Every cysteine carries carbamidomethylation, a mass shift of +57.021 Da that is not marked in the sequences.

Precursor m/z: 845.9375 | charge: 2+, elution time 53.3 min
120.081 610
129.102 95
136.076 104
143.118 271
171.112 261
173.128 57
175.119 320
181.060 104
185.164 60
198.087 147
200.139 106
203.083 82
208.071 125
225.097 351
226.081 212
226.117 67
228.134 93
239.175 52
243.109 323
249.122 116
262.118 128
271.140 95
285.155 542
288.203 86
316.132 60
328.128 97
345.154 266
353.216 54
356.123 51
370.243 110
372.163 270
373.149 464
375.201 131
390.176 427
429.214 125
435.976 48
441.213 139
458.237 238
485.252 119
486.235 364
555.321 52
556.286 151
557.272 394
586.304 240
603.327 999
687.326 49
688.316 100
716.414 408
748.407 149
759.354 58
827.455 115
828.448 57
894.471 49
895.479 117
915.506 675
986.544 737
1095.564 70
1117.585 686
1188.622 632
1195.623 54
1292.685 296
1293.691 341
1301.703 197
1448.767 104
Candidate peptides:
  QNFLAMAAQLPMSIR [99%]
Modified residues: none; Calculated mass: 1689.8695 Da; Error: -5.3 ppm; Explained intensity: 68%; From protein: AT-rich interactive domain-containing protein 3A (ARID3A, Q99856); Protein's organism: Homo sapiens; Measured neutral mass: 1689.860 Da; Stretches of unproven order: Q1-N2, A8-Q9, P11-S13
Assigned peaks:
120.081 610 immonium F
129.102 95 none
136.076 104 none
143.118 271 none
171.112 261 none
173.128 57 none
175.119 320 y1
181.060 104 none
185.164 60 none
198.087 147 none
200.139 106 none
203.083 82 int(AM)
208.071 125 none
225.097 351 b2-H2O
226.081 212 b2-NH3
226.117 67 none
228.134 93 none
239.175 52 none
243.109 323 b2
249.122 116 none
262.118 128 int(NF)
271.140 95 int(AAQ)
285.155 542 none
288.203 86 y2
316.132 60 int(PMS)
328.128 97 none
345.154 266 none
353.216 54 none
356.123 51 none
370.243 110 none
372.163 270 b3-H2O
373.149 464 b3-NH3
375.201 131 int(NFL)
390.176 427 b3
429.214 125 int(LPMS)
435.976 48 none
441.213 139 none
458.237 238 none
485.252 119 b4-H2O
486.235 364 b4-NH3
555.321 52 none
556.286 151 b5-H2O
557.272 394 b5-NH3
586.304 240 y5-NH3
603.327 999 y5
687.326 49 b6-H2O
688.316 100 b6-NH3
716.414 408 y6
748.407 149 none
759.354 58 b7-NH3
827.455 115 none
828.448 57 none
894.471 49 none
895.479 117 none
915.506 675 y8
986.544 737 y9
1095.564 70 none
1117.585 686 y10
1188.622 632 y11
1195.623 54 none
1292.685 296 none
1293.691 341 none
1301.703 197 y12
1448.767 104 y13

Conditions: Source species: Homo sapiens. Which fragmentation method? HCD.